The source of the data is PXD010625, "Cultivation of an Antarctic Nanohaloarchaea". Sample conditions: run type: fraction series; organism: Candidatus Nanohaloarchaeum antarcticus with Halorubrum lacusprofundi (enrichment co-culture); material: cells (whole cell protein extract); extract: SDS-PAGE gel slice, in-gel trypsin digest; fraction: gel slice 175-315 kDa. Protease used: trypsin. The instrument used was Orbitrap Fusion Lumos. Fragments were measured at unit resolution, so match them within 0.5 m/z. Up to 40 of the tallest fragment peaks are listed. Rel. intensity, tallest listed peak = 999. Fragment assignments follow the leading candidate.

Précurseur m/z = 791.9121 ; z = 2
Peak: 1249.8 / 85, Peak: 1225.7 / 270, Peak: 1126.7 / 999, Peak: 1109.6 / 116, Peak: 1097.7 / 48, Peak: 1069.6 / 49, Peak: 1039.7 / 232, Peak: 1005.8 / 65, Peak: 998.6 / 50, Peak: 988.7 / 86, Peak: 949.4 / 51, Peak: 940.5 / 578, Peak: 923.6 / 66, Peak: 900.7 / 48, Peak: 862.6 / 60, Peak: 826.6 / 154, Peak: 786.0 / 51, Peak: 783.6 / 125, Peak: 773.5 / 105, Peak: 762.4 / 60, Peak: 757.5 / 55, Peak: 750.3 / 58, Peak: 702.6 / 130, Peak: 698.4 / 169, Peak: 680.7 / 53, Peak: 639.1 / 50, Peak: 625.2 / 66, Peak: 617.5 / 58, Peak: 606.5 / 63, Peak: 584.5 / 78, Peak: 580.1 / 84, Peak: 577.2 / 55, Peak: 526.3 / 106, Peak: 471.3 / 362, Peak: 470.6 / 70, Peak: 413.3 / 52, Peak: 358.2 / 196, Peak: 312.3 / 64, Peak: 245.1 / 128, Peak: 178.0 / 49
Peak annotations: {"471.3": "y4", "584.5": "y5", "698.4": "y6", "826.6": "y7", "940.5": "y8", "1039.7": "y9", "1126.7": "y10", "1225.7": "y11", "245.1": "b2", "358.2": "b3", "757.5": "b7", "923.6": "y8-NH3", "1109.6": "y10-NH3", "526.3": "b5-H2O", "625.2": "b6-H2O"}
Assignment: EDIVSVNQNLPAQR, probability 99%
PTMs: none
Chemical formula: C66H111N21O24
Calculated monoisotopic mass: 1581.8111 Da
Bonds covered: 9 of 13
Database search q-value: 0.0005
Neutral mass: 1581.810 Da